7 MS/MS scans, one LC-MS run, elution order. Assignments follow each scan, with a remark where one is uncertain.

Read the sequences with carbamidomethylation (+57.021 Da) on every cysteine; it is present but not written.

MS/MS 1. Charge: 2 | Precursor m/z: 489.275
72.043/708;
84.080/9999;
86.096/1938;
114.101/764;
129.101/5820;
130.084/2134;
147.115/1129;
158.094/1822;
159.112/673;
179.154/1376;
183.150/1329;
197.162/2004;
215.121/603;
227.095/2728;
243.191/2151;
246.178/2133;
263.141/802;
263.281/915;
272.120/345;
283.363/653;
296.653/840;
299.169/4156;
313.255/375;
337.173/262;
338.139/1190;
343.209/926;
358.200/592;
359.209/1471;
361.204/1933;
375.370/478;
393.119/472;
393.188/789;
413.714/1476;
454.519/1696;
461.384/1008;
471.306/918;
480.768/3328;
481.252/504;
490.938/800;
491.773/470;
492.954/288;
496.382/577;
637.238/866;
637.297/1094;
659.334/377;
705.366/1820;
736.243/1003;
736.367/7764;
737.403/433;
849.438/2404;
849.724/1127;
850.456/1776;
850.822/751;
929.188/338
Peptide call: no confident match

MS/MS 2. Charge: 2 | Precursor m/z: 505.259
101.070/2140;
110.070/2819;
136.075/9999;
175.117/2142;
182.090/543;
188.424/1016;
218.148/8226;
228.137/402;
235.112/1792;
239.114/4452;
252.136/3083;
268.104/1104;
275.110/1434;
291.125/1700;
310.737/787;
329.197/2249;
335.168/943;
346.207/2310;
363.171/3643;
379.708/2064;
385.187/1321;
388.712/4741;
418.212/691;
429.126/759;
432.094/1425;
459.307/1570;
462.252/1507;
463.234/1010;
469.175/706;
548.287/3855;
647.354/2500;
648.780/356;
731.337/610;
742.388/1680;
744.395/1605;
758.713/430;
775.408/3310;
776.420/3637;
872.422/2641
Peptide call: YAQVMAQAK
Est. probability: 98%
PTMs: none | Calculated mass: 1008.5063 Da | Matched intensity: 44% | Bonds covered: 5 of 8
Identified fragments:
218.148,y2 +AK
346.207,y3 +Q
548.287,y5 +MA
647.354,y6 +V
775.408,y7 +Q
235.112,b2 +YA
363.171,b3 +Q
335.168,a3
101.070,Imm-Q
136.075,Imm-Y

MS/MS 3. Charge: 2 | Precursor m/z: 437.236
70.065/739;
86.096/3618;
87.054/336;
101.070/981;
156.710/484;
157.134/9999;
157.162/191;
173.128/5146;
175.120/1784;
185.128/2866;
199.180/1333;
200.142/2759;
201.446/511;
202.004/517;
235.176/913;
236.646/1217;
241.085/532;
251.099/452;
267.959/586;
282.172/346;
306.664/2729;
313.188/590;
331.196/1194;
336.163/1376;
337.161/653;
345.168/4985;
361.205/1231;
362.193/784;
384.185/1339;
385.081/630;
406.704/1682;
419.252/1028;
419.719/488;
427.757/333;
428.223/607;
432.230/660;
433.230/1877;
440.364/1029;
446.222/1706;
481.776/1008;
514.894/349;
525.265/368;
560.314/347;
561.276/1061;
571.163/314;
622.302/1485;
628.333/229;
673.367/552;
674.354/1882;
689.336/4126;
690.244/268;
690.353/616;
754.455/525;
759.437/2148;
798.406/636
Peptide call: AIQEAWR
Est. probability: 45%
Other candidates: anything else (55%)
Identified fragments:
175.120,y1 +R
361.205,y2 +W
432.230,y3 +A
561.276,y4 +E
689.336,y5 +Q
345.168,y5++
185.128,b2 +AI
313.188,b3 +Q
336.163,y5-H2O++
157.134,a2
428.223,prec-H2O++
86.096,Imm-L/I
101.070,Imm-Q

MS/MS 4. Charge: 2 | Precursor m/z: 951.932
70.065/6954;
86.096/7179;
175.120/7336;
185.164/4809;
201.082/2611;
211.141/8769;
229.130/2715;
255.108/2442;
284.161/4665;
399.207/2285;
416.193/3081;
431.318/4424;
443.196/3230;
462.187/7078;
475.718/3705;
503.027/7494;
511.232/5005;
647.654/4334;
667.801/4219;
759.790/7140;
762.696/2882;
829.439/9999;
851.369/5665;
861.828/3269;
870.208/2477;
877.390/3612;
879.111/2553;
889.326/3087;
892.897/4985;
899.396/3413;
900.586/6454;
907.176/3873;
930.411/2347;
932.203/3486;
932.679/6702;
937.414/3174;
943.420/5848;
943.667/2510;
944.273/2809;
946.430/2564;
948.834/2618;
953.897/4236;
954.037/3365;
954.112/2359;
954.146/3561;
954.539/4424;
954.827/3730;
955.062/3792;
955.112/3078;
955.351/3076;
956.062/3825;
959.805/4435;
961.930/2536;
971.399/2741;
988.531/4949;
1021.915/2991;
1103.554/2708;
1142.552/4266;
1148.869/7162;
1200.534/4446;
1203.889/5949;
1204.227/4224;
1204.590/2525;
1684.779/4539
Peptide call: unknown

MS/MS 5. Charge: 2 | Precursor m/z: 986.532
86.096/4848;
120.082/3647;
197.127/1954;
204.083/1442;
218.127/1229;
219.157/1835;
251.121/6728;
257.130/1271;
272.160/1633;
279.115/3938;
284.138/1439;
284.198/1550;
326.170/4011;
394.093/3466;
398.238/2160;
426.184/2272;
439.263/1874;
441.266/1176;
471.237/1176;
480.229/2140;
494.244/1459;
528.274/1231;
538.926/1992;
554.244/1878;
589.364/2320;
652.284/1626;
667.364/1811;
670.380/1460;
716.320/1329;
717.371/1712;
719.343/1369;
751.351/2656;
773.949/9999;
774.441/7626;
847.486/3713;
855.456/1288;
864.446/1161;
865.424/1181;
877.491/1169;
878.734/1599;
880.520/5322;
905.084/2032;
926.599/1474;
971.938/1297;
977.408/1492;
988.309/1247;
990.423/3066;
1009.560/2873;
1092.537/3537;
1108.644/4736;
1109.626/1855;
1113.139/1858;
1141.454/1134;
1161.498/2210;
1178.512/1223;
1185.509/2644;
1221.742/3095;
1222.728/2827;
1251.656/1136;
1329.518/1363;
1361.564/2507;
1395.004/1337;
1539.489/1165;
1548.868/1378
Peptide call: FMFPEVIVEPIPVGQAAK
Est. probability: 90%
PTMs: none | Calculated mass: 1971.0540 Da | Matched intensity: 47% | Bonds covered: 8 of 17
Identified fragments:
670.380,y7
880.520,y9 +PI
1009.560,y10 +E
1108.644,y11 +V
1221.742,y12 +I
773.949,y15++ +PEV
847.486,y16++ +F
279.115,b2 +FM
426.184,b3 +F
652.284,b5 +PE
751.351,b6 +V
864.446,b7 +I
1092.537,b9 +VE
272.160,y3-NH3
251.121,a2
197.127,int(PV)
326.170,int(PEV)
667.364,int(PEVIVE)
86.096,Imm-L/I
120.082,Imm-F

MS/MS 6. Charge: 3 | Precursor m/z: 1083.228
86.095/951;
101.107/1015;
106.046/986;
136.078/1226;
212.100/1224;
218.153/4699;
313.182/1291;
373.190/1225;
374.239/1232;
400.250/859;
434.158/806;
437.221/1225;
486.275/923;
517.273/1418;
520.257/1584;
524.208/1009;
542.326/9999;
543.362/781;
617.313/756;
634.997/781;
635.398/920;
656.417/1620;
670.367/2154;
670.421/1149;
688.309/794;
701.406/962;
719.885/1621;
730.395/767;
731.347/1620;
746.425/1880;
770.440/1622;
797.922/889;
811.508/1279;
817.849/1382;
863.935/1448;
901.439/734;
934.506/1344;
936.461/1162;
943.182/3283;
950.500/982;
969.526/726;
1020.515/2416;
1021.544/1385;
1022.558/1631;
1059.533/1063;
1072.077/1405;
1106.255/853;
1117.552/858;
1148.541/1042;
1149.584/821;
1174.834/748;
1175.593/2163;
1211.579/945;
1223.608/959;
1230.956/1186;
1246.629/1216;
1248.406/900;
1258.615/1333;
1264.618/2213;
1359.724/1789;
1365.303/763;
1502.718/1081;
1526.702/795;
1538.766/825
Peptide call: no reliable match

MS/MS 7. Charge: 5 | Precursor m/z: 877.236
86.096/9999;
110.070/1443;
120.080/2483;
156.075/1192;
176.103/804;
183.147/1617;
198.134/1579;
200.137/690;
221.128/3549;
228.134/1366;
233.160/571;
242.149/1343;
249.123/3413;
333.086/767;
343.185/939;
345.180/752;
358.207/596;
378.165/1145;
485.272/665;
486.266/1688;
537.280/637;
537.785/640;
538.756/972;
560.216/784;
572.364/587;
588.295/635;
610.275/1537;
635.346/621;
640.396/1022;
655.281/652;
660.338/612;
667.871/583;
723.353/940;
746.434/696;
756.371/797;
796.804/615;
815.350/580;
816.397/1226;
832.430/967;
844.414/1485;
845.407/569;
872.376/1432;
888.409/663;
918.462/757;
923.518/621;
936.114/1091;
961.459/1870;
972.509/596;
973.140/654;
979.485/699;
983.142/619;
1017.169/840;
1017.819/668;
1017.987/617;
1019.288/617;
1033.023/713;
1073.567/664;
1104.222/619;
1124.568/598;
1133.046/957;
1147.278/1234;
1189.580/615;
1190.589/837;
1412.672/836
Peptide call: TFEPLPFLQFINLGCNLLTELSFGTFQAWHGMQFLHK
Est. probability: 90%
PTMs: only the fixed ones | Calculated mass: 4381.1857 Da | Matched intensity: 50% | Bonds covered: 12 of 36
Identified fragments:
844.414,y14++
961.459,y16++ +SF
1017.987,y17++ +L
1133.046,y19++ +TE
1189.580,y20++ +L
1017.169,y26+++
249.123,b2 +TF
378.165,b3 +E
588.295,b5 +PL
832.430,b7 +PF
1073.567,b9 +LQ
1412.672,b36+++
221.128,a2
200.137,int(IN-CO)
228.134,int(IN)
242.149,int(LQ)
486.266,int(PFLQ)
86.096,Imm-L/I
110.070,Imm-H
120.080,Imm-F

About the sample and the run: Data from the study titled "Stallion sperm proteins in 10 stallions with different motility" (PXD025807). The sample originates from Equus caballus. Sample conditions: material: spermatozoa; method: reversed-phase UHPLC, positive ESI, Q-TOF, auto MS/MS, label-free. The digest was prepared with trypsin. Precursor fragmentation: CID.